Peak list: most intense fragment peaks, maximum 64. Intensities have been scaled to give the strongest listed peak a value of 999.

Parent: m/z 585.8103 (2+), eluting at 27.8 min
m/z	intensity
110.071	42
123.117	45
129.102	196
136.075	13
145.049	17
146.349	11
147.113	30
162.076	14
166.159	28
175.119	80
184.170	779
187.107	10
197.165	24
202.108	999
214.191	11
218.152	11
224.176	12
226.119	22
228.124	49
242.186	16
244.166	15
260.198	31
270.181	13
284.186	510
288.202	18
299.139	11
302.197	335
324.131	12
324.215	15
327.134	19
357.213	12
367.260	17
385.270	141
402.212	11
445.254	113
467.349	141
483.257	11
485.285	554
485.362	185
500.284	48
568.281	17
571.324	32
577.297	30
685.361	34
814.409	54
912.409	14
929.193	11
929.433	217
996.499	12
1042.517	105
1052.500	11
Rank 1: KIDENAPLDR [high, 90%]
Elemental formula: C49H83N15O18
Monoisotopic mass: 1169.6041 Da
Intensity explained: 13%
Backbone bonds with an ion: 7 of 9
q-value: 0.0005
Source protein: Alcohol dehydrogenase 8a (adh8a, Q6P0S5)
Protein positions: 160-169
Peptide ends: one end was not made by the enzyme
Residues whose order the peaks leave open: P7-D9
Assigned peaks: {"175.119": "y1", "214.191": "a2", "224.176": "b2-H2O", "242.186": "b2", "357.213": "b3", "483.257": "y4-NH3", "500.284": "y4", "571.324": "y5", "577.297": "precursor-NH3²⁺", "685.361": "y6", "814.409": "y7", "912.409": "y8-NH3", "929.433": "y8", "996.499": "b9", "1042.517": "y9"}

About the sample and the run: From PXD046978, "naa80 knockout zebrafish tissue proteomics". The sample originates from Danio rerio. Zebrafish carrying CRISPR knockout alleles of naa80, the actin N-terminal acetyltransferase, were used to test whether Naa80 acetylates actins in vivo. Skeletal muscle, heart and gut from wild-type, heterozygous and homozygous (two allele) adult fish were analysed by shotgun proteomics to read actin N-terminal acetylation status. Tissue lysis in NP-40 buffer, reduction/alkylation, protein aggregation capture on magnetic beads, trypsin/LysC digestion, C18 desalting; nanoLC 50 cm C18, 195 min gradient, Orbitrap Exploris 480 DDA Top15 HCD. Conditions of this sample: material: gut; genotype: wild type. Protease for the digest: trypsin. Acquisition details: instrument Orbitrap Exploris 480, fragmentation HCD.